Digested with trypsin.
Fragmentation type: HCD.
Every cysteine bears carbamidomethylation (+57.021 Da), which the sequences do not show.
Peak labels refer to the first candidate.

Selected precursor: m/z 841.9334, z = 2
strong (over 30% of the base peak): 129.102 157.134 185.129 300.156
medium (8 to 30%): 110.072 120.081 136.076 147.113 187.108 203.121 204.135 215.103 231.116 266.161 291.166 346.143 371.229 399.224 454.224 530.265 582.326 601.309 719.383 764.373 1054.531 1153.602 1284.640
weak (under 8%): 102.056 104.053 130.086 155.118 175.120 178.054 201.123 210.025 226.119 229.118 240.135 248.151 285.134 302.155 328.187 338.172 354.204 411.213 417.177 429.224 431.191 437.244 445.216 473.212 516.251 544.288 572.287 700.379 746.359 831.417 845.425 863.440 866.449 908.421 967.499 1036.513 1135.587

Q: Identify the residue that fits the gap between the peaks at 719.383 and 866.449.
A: Here the gap is 147.066, a match for phenylalanine (F) with its residue mass of 147.068.

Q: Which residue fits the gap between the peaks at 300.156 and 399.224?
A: The residue mass of valine (V) is 99.068, which matches the gap of 99.068.

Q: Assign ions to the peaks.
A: 147.113: y(1) | 204.135: y(2) | 291.166: y(3) | 582.326: y(5) | 719.383: y(6) | 866.449: y(7) | 967.499: y(8) | 1054.531: y(9) | 1153.602: y(10) | 1284.640: y(11) | 185.129: b(2) | 300.156: b(3) | 399.224: b(4) | 530.265: b(5) | 129.102: y(1)-H2O | 130.086: y(1)-NH3 | 187.108: y(2)-NH3 | 1036.513: y(9)-H2O | 1135.587: y(10)-H2O | 157.134: a(2) | 371.229: a(4) | 201.123: LD-CO internal | 203.121: VM-CO internal | 215.103: DV internal | 229.118: LD internal | 231.116: VM internal | 266.161: HK internal | 285.134: FH internal | 328.187: LDV internal | 346.143: DVM internal | 429.224: HKY internal | 473.212: STFH internal | 104.053: immonium M | 110.072: immonium H | 120.081: immonium F | 136.076: immonium Y

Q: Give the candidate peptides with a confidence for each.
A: ALDVMVSTFHKYSGK
Est. probability: 0.99

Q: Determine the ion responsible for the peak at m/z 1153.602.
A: The annotation at m/z 1153.602 is y(10), which stands for the last 10 residues (VSTFHKYSGK), charge 1+.

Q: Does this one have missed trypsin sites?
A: After K11; 1 in total.

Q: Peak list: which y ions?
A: y1, y2, y3, y5, y6, y7, y8, y9, y10 and y11.